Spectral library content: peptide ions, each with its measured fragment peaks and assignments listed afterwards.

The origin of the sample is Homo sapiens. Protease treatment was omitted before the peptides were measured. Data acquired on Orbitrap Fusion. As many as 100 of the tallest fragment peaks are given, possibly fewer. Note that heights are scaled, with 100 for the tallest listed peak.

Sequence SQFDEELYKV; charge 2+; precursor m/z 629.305
102.055	2	imm. E
105.066	77	?
120.081	17	imm. F
126.055	3	?
129.066	2	?
129.102	76	?
136.076	15	imm. Y
147.113	4	?
154.050	4	?
164.034	11	?
171.077	5	?
173.446	2	?
181.061	45	?
182.045	2	?
188.071	8	?
188.103	7	a2
189.087	7	?
198.087	8	b2-H2O
199.071	18	b2-NH3
205.098	5	?
216.098	95	b2
217.082	6	?
229.155	9	y2-NH3
231.113	6	?
235.108	3	?
241.082	4	?
243.134	5	?
245.077	20	?
246.181	54	y2
247.145	3	?
249.160	4	?
259.093	14	?
263.103	15	?
275.139	3	?
292.166	39	?
306.145	3	?
310.176	4	?
318.145	3	?
345.156	3	b3-H2O
354.166	6	EEL-H2O internal
356.108	6	DEE-H2O internal
363.166	4	b3
372.177	14	EEL internal
374.118	43	DEE internal
376.187	3	?
392.146	16	FDE internal
405.250	3	LYK internal
409.245	34	y3
414.129	3	?
426.167	3	?
461.168	5	b4-NH3
468.158	2	?
469.193	6	?
475.182	2	?
487.203	28	DEEL internal
491.161	4	?
493.193	5	?
503.177	10	?
521.188	38	FDEE internal
522.329	14	y4
535.245	2	?
540.694	5	?
576.785	5	y9-H2O 2+
589.255	6	?
590.209	2	b5-NH3
597.234	7	?
606.278	15	?
616.263	5	?
631.236	3	?
632.217	11	?
633.361	6	y5-H2O
634.273	26	?
639.231	8	?
650.270	10	?
651.371	16	y5
672.217	4	?
683.230	5	?
684.250	5	?
718.269	4	b6-H2O
744.321	4	?
745.306	5	?
752.315	7	?
762.406	6	y6-H2O
769.343	5	?
780.413	21	y6
797.335	9	?
867.456	4	?
868.462	8	?
877.430	5	y7-H2O
895.441	38	y7
907.386	3	?
922.445	2	?
923.447	6	?
925.431	3	?
943.441	7	?
1024.499	10	y8-H2O
1040.507	13	?
1042.510	100	y8
1143.390	6	?
1153.542	18	y9-NH3
Confidence: 99%

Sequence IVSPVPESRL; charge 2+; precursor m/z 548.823
110.072	1	?
120.081	3	?
129.102	4	?
136.076	4	?
157.097	3	SP-CO internal
169.134	9	PV-CO internal
173.439	8	?
173.449	2	?
185.092	9	SP internal
185.165	27	a2
187.108	1	VS internal
189.087	1	ES-CO internal
197.128	4	PV internal
213.160	16	b2
217.082	2	ES internal
227.103	1	PE internal
262.151	2	?
266.150	2	VSP-H2O internal
284.161	5	VSP internal
300.192	3	b3
301.170	8	y5 2+
315.899	1	?
315.932	1	?
375.235	14	y3
420.637	1	?
428.216	1	?
442.746	1	y8 2+
453.211	2	?
488.247	7	?
504.278	2	y4
584.306	12	y5-NH3
601.332	100	y5
684.370	6	?
700.400	11	y6
771.400	11	?
797.454	54	y7
854.479	2	?
866.472	4	y8-H2O
867.458	3	y8-NH3
877.562	2	?
877.669	1	?
877.764	1	?
884.485	98	y8
894.470	1	?
912.428	3	?
983.555	9	y9
Confidence: 99%

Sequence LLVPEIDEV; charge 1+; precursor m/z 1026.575
173.442	9	?
183.113	1	?
197.128	3	?
199.108	19	?
199.181	14	a2
217.082	1	?
225.124	1	?
227.103	100	?
227.176	23	b2
229.119	15	y2-H2O
243.126	1	?
245.077	10	?
247.129	5	y2
296.125	1	?
312.193	5	?
317.062	1	?
322.177	2	PEI-H2O internal
326.172	9	VPE internal
326.244	3	b3
340.153	5	EID-H2O internal
340.187	43	PEI internal
342.130	3	?
344.146	3	y3-H2O
358.161	13	EID internal
362.156	4	y3
409.209	3	?
411.225	1	?
411.261	3	?
437.203	5	?
439.256	3	LVPE internal
453.163	3	?
453.271	6	?
455.215	54	PEID internal
457.228	4	y4-H2O
471.173	12	?
475.240	5	y4
487.203	1	EIDE internal
538.250	2	?
538.361	4	?
552.339	2	b5
554.284	4	?
556.263	13	?
566.247	4	?
566.355	4	?
584.258	32	PEIDE internal
602.267	5	?
655.327	4	?
683.326	10	y6-H2O
697.342	1	?
701.336	45	y6
800.403	3	y7
Confidence: 99%

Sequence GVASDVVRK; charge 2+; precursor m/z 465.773
101.071	2	?
102.055	2	?
110.071	5	?
114.092	7	?
129.102	75	a2
130.086	11	y1-NH3
131.082	2	?
136.076	2	?
143.118	1	?
145.061	2	?
147.113	15	y1
157.097	21	b2
159.077	3	?
159.113	100	?
169.134	2	?
171.113	2	?
173.092	2	?
173.443	4	?
175.119	3	?
186.124	4	?
187.108	17	?
189.088	1	?
197.128	2	?
199.108	2	?
216.135	4	?
221.104	2	?
226.118	1	?
228.135	4	b3
234.145	12	?
238.119	1	?
239.151	2	?
240.136	2	VAS-H2O internal
249.098	2	?
256.093	3	ASD-H2O internal
258.146	2	VAS internal
265.130	1	?
274.104	3	ASD internal
282.157	3	?
283.140	11	?
286.187	4	y2-NH3
300.167	9	?
302.135	1	SDV internal
303.214	2	y2
311.146	1	?
345.178	2	?
347.229	10	?
352.711	1	?
364.199	3	?
364.719	2	?
373.173	4	VASD internal
373.237	5	?
373.257	7	?
381.226	6	?
382.209	8	?
398.278	3	?
399.235	25	?
402.283	7	y3
413.252	3	?
422.766	4	?
446.298	14	?
459.295	1	?
484.325	3	y4-NH3
486.270	2	?
488.283	4	?
494.309	1	?
495.293	4	?
501.351	19	y4
512.320	14	?
533.209	1	?
544.305	2	?
557.302	2	?
559.322	2	?
560.316	4	?
567.325	5	?
570.302	5	?
572.374	1	?
574.391	3	?
575.316	13	?
581.341	3	?
582.324	3	?
585.338	4	?
588.310	8	?
595.320	2	?
599.353	9	y5-NH3
613.403	3	?
616.379	19	y5
628.344	4	?
631.415	23	?
646.353	21	?
666.358	7	?
685.397	1	y6-H2O
703.410	36	y6
710.418	3	?
727.450	5	?
728.431	12	?
745.458	52	?
756.436	14	y7-H2O
774.448	52	y7
784.424	1	b8
803.392	3	?
Confidence: 99%

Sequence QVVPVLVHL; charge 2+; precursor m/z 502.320
110.071	53	imm. H
114.091	7	y1-H2O
120.081	24	?
129.102	24	?
147.113	5	?
155.118	5	?
156.076	5	?
157.097	2	?
159.113	100	?
166.061	2	?
167.055	2	?
169.134	15	?
171.113	7	?
171.149	4	?
173.440	6	?
175.119	4	?
182.129	26	?
183.113	25	?
187.108	13	?
197.129	22	?
200.140	40	a2
201.123	4	?
202.082	11	?
209.140	2	?
210.124	26	b2-H2O
211.108	4	b2-NH3
219.134	2	?
223.156	7	?
225.098	9	?
228.135	15	b2
233.164	5	?
237.135	9	?
240.134	2	?
242.151	2	?
245.169	4	?
251.151	18	y2-H2O
257.161	2	?
258.145	5	?
261.160	3	?
269.161	66	y2
273.673	3	?
275.171	3	?
285.227	3	?
296.197	7	VVP internal
299.062	6	?
304.130	2	?
309.192	20	b3-H2O
310.213	33	PVL internal
316.875	2	?
327.203	6	b3
338.182	16	?
339.221	12	y6 2+
349.151	18	?
350.219	9	y3-H2O
356.193	26	?
368.229	16	y3
375.204	2	?
381.286	9	?
388.256	2	?
398.219	4	?
409.282	24	VPVL internal
417.214	2	?
421.831	3	?
421.872	2	?
462.236	2	?
469.278	6	?
473.205	2	?
474.320	9	?
481.314	15	y4
487.324	6	?
505.314	7	b5-H2O
508.348	3	?
518.345	10	?
522.315	5	?
523.317	9	?
546.340	13	PVLVH internal
554.273	6	?
564.352	4	?
571.299	9	?
580.384	9	y5
588.369	10	?
599.294	11	?
616.350	3	?
618.398	18	b6-H2O
645.401	3	?
659.425	4	?
668.316	2	?
677.434	32	y6
686.325	7	?
701.458	4	?
717.470	8	b7-H2O
730.391	2	?
732.452	5	?
733.454	25	?
776.505	9	y7
799.410	7	?
817.421	16	?
848.522	2	?
880.143	2	?
913.558	2	?
Confidence: 99%

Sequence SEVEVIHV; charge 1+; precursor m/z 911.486
156.077	5	?
159.093	4	?
173.437	17	?
173.447	38	?
187.072	5	?
188.945	3	?
209.140	8	?
217.082	33	b2
229.119	22	EV internal
237.135	8	y2-H2O
251.150	18	IH internal
252.110	5	?
255.146	100	y2
278.790	4	?
316.151	26	b3
316.863	7	?
316.892	6	?
316.915	8	?
316.934	6	?
316.953	6	?
321.918	4	?
328.187	7	VEV internal
359.173	6	?
368.229	24	y3
378.217	5	?
421.929	6	?
427.183	12	b4-H2O
439.190	6	?
445.194	64	b4
497.233	7	?
516.267	7	a5
544.263	41	b5
626.282	10	?
627.624	6	?
675.468	7	?
766.413	14	?
812.325	9	?
880.391	9	?
Confidence: 98%